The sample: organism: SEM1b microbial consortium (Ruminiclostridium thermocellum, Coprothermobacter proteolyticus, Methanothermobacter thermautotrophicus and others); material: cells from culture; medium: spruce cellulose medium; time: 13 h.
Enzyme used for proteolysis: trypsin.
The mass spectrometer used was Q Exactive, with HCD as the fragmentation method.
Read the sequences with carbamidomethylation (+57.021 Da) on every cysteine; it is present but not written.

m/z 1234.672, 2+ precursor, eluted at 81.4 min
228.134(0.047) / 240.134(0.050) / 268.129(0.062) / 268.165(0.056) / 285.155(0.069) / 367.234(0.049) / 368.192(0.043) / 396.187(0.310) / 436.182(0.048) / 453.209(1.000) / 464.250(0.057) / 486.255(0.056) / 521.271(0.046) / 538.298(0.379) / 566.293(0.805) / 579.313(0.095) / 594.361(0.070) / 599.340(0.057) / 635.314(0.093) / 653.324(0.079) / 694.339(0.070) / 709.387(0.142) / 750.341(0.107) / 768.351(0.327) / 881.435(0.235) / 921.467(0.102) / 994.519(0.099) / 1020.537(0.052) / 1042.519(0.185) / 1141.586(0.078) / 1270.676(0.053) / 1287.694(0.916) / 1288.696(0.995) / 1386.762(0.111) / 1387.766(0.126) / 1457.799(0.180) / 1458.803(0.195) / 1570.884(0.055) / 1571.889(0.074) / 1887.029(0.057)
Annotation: 579.31 y5 | 694.34 y6 | 921.47 y8 | 1020.54 y9 | 1287.69 y12 | 1386.76 y13 | 1457.80 y14 | 1570.88 y15 | 285.16 b3 | 1270.68 y12-NH3 | 268.13 b3-NH3 | 396.19 b4-NH3 | 453.21 b5-NH3 | 566.29 b6-NH3 | 653.32 b7-NH3 | 768.35 b8-NH3 | 881.44 b9-NH3 | 994.52 b10-NH3 | 228.13 internal VQ | 268.17 internal AVP | 367.23 internal VPGL | 594.36 internal PGLVNL | 1288.70 y12 iso1 | 1387.77 y13 iso1 | 1458.80 y14 iso1 | 1571.89 y15 iso1
Rank 1: QGVQGISDLIAVPGLVNLDFADVK, probability 90%
Theoretical neutral mass: 2467.3322 Da
Explained intensity: 82%
Neutral mass: 2467.329 Da
Residues whose order the peaks leave open: Q1-V3, Q4-L9, P13-L15, N17-L18, F20-K24